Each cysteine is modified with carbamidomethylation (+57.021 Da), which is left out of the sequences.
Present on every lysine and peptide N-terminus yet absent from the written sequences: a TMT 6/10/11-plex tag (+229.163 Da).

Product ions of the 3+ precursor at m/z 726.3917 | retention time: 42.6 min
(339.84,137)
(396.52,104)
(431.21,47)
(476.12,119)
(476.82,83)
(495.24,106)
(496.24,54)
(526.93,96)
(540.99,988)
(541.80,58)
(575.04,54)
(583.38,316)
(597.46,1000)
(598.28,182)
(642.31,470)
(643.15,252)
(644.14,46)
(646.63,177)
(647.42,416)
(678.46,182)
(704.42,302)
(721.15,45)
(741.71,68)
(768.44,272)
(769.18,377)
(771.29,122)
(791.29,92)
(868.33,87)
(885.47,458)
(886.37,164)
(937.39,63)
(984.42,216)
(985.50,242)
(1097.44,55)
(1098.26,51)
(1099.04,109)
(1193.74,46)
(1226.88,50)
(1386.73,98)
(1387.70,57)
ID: PTIHLCEIVNEPQLER (99%)
Modified residues: only the fixed ones; Chemical formula: C92[13C]4H158N25[15N]O29S; Theoretical neutral mass: 2176.1513 Da; Error: +0.9 ppm; Bond coverage: 9 of 15; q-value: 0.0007; Protein: Dual E2 ubiquitin-conjugating enzyme/E3 ubiquitin-protein ligase BIRC6 (BIRC6, Q9NR09); Residues: 2367-2382; Observed mass: 2176.153 Da; Residues whose order the peaks leave open: P1-H4, P12-L14, E15-R16
Ions assigned:
(339.84,137) b4++
(396.52,104) b5++
(431.21,47) n/a
(476.12,119) b6++
(476.82,83) n/a
(495.24,106) n/a
(496.24,54) n/a
(526.93,96) n/a
(540.99,988) b7++
(541.80,58) n/a
(575.04,54) n/a
(583.38,316) n/a
(597.46,1000) b8++
(598.28,182) n/a
(642.31,470) y5
(643.15,252) y5 13C
(644.14,46) n/a
(646.63,177) b9++
(647.42,416) n/a
(678.46,182) b4
(704.42,302) n/a
(721.15,45) n/a
(741.71,68) n/a
(768.44,272) b11++
(769.18,377) n/a
(771.29,122) y6
(791.29,92) b5
(868.33,87) y7-NH3
(885.47,458) y7
(886.37,164) y7 13C
(937.39,63) b14++
(984.42,216) y8
(985.50,242) n/a
(1097.44,55) y9
(1098.26,51) n/a
(1099.04,109) n/a
(1193.74,46) b8
(1226.88,50) n/a
(1386.73,98) y11
(1387.70,57) y11 13C

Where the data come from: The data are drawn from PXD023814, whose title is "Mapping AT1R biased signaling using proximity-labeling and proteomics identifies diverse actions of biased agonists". organism=Homo sapiens. Experimental condition: material: cells (streptavidin-enriched proximity-labeled proteins); genotype: doxycycline-inducible AT1R-APEX overexpression; extract: biotin-streptavidin enrichment; method: TMT multiplexed labeling, Orbitrap. The peptides come from proteins digested with trypsin. How were the ions fragmented? By CID. The fragment scans are low resolution (about ±0.5 m/z).